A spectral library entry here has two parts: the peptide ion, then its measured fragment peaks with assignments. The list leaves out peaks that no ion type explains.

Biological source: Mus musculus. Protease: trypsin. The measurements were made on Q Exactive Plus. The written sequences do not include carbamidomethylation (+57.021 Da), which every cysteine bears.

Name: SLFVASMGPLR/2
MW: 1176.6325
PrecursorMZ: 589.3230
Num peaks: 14
86.0969 100 immonium L/I
104.0534 6 immonium M
120.0809 67 immonium F
173.1289 35 a2
175.1193 30 y1
201.1230 31 b2
219.1479 21 internal-FV-CO
247.1418 5 internal-FV
348.1910 27 b3
442.2766 13 y4
660.3440 22 y6
731.3843 65 y7
830.4490 19 y8
977.5147 18 y9
Match confidence: almost certain